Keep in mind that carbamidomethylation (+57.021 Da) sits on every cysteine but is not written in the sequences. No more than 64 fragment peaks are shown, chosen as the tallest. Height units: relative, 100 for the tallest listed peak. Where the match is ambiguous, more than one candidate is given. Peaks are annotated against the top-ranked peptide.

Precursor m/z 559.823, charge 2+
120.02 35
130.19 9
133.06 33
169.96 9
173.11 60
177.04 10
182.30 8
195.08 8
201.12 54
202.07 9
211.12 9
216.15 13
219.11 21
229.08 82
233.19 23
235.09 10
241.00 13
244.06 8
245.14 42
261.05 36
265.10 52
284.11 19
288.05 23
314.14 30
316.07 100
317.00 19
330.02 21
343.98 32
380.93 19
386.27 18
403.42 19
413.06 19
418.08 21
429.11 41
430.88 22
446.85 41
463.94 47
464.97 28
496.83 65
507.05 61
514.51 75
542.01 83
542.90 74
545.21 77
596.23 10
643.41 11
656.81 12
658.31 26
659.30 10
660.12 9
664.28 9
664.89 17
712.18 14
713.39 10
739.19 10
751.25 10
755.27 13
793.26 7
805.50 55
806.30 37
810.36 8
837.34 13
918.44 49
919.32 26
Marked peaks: 120.02 (immonium F), 173.11 (a2), 201.12 (b2), 288.05 (y2), 314.14 (b3), 403.42 (y6^2+), 545.21 (y4), 643.41 (a6), 658.31 (y5), 659.30 (y5 M+1), 805.50 (y6), 806.30 (y6 M+1), 918.44 (y7), 919.32 (y7 M+1)
What it could be:
1) SILFLPCLR, probability 95%
Modified residues: only the fixed ones
Monoisotopic mass: 1117.6318 Da
Bond coverage: 5 of 8
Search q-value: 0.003
From protein: STEAP1 protein (STEAP1, Q9UHE8)
Residues: 306-314
Observed mass: 1117.631 Da

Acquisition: The sample analysed here came from Homo sapiens. The study examines how the transcription factor ONECUT2 drives lineage plasticity and resistance to hormonal therapy in prostate cancer. Sample details: treatment: Myc-Trap pull-down (bait ONECUT2-myc); extract: Myc-Trap immunoprecipitate, in-gel tryptic digest. The digest was prepared with trypsin. Tandem mass spectra were obtained on Orbitrap Fusion Lumos. MS2 resolution: low (0.5 m/z tolerance).